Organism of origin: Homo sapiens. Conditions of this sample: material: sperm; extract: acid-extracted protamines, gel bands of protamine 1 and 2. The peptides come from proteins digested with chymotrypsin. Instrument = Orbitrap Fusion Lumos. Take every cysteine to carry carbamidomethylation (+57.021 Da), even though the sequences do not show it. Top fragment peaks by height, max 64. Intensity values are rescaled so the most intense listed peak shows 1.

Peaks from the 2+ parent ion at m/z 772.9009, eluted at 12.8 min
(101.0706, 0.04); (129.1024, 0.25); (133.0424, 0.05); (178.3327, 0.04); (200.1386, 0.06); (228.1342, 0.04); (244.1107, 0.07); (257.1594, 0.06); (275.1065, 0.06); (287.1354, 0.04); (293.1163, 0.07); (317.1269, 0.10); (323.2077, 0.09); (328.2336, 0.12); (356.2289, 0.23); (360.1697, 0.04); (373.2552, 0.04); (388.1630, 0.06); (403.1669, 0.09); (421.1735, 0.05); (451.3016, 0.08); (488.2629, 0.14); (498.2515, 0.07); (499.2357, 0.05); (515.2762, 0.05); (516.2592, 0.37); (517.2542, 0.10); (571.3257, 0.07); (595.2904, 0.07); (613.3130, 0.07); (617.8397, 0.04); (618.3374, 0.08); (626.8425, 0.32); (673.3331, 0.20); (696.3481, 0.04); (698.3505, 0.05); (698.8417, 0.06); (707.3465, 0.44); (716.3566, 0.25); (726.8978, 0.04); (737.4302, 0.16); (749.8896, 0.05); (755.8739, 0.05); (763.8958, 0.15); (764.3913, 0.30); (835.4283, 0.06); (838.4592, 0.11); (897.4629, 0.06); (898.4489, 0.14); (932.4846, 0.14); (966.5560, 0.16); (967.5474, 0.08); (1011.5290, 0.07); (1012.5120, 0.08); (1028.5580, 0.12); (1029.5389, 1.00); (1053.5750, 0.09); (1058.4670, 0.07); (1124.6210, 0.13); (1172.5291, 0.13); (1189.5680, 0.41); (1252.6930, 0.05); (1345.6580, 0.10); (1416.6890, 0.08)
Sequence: no confident match